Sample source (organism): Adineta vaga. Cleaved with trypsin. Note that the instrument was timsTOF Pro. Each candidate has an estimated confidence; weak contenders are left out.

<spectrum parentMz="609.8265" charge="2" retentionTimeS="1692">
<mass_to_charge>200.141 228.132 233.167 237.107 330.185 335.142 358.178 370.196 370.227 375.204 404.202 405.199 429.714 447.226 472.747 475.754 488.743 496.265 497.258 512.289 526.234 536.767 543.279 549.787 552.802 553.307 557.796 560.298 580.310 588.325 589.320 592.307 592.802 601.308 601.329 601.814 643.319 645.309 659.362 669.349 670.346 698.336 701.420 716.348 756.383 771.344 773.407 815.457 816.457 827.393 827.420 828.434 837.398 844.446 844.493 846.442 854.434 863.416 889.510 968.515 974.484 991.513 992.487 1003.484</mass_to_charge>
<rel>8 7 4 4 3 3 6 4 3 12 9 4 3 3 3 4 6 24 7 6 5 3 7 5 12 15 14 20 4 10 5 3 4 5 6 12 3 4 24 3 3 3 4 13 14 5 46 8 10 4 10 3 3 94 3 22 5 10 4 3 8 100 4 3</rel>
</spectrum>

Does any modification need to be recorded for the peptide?
Yes. Modification entry: carbamidomethylation on C9.

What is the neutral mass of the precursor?
The m/z less the proton mass (1.00728), all multiplied by 2, is 1217.638 Da.

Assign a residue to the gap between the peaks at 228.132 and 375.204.
Between the peaks lies a gap of 147.072, matching phenylalanine (F), for which the residue mass is 147.068.

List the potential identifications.
NLFANVRPC[Carbamidomethyl]K - 99%

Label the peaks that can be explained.
404.202	y3
560.298	y4
330.185	y5(2+)
773.407	y6
844.446	y7
991.513	y8
496.265	y8(2+)
552.802	y9(2+)
228.132	b2
375.204	b3
659.362	b6
815.457	b7
536.767	b9(2+)
543.279	y4-NH3
756.383	y6-NH3
827.420	y7-NH3
974.484	y8-NH3
358.178	b3-NH3
200.141	a2
601.308	precursor-NH3(2+)
553.307	y9(2+) M+1

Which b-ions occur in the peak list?
b2, b3, b6, b7 and b9.